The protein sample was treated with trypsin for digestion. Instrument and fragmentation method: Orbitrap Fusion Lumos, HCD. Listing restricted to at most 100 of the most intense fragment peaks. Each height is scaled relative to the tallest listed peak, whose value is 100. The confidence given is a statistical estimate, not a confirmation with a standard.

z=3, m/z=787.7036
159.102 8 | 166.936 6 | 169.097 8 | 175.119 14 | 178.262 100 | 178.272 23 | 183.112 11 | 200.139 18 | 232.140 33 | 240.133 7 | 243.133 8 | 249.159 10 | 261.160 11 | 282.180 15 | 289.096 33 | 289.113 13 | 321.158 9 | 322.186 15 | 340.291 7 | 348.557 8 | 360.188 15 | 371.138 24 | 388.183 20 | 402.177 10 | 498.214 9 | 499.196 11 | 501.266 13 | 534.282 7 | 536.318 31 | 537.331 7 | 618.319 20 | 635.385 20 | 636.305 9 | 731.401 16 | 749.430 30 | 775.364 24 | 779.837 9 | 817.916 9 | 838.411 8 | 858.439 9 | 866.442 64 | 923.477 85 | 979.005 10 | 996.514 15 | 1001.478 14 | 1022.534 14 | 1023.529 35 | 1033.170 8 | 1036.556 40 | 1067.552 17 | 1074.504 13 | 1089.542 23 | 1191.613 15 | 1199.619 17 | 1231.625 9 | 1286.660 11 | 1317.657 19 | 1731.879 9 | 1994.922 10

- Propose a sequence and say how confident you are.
  SSNVLSEDQDSYLC[+71.0371]NVTLFR
Match confidence: fairly high

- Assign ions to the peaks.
  175.119,y1
289.113,b3
322.186,y2
360.188,a4
388.183,b4
402.177,internal-LC[+71.0371]N
501.266,b5
536.318,y4
635.385,y5
749.430,y6
923.477,y7
1036.556,y8
1199.619,y9
1286.660,y10

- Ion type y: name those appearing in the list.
  y1, y2, y4, y5, y6, y7, y8, y9 and y10.

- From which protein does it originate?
  V-type proton ATPase subunit C (ATP6V1C1, A0A096N107, Papio anubis), residues 212 to 231.

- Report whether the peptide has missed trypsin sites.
  Zero missed sites.